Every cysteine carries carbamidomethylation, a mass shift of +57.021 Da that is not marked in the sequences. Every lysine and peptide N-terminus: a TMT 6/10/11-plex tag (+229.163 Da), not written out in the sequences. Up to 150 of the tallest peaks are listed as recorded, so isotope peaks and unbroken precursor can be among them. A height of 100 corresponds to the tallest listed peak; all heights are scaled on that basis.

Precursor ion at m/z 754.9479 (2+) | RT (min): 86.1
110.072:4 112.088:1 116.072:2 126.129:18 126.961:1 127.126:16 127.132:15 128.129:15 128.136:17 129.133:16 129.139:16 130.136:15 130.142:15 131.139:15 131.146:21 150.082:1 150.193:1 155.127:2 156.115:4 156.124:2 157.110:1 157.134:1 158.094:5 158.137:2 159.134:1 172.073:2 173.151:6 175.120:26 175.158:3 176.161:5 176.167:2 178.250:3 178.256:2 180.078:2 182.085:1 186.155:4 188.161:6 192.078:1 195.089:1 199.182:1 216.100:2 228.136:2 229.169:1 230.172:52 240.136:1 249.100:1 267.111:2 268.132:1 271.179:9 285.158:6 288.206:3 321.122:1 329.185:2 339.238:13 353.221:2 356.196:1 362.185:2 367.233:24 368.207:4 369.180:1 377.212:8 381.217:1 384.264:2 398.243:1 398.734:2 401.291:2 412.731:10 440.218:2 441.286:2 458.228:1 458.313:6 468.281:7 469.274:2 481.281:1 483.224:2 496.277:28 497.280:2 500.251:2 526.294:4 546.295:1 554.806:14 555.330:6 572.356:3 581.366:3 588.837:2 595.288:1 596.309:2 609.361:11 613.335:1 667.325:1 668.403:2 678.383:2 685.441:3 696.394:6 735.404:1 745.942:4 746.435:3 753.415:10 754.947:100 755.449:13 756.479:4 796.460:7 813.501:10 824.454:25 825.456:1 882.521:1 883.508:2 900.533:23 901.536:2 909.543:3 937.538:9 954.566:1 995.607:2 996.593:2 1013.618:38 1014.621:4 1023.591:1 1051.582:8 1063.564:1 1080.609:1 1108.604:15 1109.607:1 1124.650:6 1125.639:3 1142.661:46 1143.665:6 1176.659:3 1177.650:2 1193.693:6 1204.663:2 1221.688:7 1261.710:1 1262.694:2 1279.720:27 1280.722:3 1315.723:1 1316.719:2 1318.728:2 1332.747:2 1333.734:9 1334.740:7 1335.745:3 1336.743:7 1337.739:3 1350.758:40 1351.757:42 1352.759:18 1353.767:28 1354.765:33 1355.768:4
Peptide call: HELSGALNGLLR - very high
Formula: C63[13C]4H114N19[15N]O19 | Matched intensity: 69% | Cleavages seen: 10 of 11 | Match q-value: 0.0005 | Protein's organism: Desulfitobacterium hafniense | Order not shown by the fragments: G5-A6
Fragment annotation: 110.072 (imm H) | 112.088 (imm R-NH3) | 126.129 (reporter) | 127.126 (reporter) | 127.132 (reporter) | 128.129 (reporter) | 128.136 (reporter) | 129.133 (reporter) | 129.139 (reporter) | 130.136 (reporter) | 130.142 (reporter) | 131.139 (reporter) | 131.146 (reporter) | 157.110 (y1-H2O) | 158.094 (y1-NH3) | 172.073 (internal NG) | 175.120 (y1) | 216.100 (internal SGA) | 228.136 (internal LN) | 230.172 (whole tag) | 271.179 (y2-NH3) | 285.158 (internal LNG) | 288.206 (y2) | 329.185 (internal LSGA) | 339.238 (a1) | 356.196 (internal GALN) | 367.233 (b1) | 384.264 (y3-NH3) | 398.243 (internal LNGL) | 401.291 (y3) | 412.731 (b6++) | 441.286 (y4-NH3) | 458.313 (y4) | 468.281 (a2) | 469.274 (b7++) | 496.277 (b2) | 497.280 (b2 13C) | 526.294 (b8++) | 546.295 (b9-NH3++) | 554.806 (b9++) | 555.330 (y5-NH3) | 572.356 (y5) | 581.366 (a3) | 609.361 (b3) | 668.403 (a4) | 678.383 (b4-H2O) | 685.441 (y6) | 696.394 (b4) | 735.404 (b5-H2O) | 745.942 (p-H2O++) | 754.947 (p++) | 755.449 (p++ 13C) | 796.460 (a6) | 813.501 (y8) | 824.454 (b6) | 825.456 (b6 13C) | 882.521 (y9-H2O) | 883.508 (y9-NH3) | 900.533 (y9) | 901.536 (y9 13C) | 909.543 (a7) | 937.538 (b7) | 995.607 (y10-H2O) | 996.593 (y10-NH3) | 1013.618 (y10) | 1014.621 (y10 13C) | 1023.591 (a8) | 1051.582 (b8) | 1080.609 (a9) | 1108.604 (b9) | 1109.607 (b9 13C) | 1124.650 (y11-H2O) | 1125.639 (y11-NH3) | 1142.661 (y11) | 1143.665 (y11 13C) | 1193.693 (a10) | 1204.663 (b10-NH3) | 1221.688 (b10)

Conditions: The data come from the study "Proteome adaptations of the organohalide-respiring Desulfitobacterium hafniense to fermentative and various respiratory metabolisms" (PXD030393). The origin of the sample is Desulfitobacterium hafniense DCB-2. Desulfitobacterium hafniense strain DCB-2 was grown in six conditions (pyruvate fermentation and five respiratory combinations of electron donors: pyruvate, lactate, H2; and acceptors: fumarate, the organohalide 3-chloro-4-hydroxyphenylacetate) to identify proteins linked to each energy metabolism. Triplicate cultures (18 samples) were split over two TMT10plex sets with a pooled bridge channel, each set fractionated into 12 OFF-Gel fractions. The sample: strain: DCB-2; material: cells; extract: OFF-Gel peptide fraction; fraction: 09. The protease here was trypsin. Mass spectrometer Orbitrap Fusion Lumos, fragmentation HCD.